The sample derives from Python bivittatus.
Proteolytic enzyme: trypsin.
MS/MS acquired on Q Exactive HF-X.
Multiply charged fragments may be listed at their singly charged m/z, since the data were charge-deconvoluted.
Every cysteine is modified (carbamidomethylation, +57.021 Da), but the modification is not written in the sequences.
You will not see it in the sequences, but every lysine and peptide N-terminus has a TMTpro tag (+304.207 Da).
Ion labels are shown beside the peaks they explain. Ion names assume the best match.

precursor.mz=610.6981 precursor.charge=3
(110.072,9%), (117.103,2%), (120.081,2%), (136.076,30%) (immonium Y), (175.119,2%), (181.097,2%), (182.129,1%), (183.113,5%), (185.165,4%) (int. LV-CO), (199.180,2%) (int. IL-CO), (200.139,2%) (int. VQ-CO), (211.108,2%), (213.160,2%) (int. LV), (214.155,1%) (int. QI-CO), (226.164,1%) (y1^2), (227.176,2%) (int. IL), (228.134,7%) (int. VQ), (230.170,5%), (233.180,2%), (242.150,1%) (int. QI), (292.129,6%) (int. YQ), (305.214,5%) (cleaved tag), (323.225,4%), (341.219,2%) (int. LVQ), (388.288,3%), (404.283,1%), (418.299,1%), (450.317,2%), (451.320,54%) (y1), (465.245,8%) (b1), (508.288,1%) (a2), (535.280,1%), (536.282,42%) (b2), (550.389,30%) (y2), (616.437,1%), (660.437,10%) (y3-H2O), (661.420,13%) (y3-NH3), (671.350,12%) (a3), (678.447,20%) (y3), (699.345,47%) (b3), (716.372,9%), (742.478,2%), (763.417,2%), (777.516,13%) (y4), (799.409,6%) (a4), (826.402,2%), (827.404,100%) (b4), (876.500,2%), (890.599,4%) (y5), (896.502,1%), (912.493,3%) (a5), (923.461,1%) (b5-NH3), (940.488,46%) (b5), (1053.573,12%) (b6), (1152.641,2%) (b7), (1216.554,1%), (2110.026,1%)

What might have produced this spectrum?
CAYQILVQVK
Confidence in the match: 99%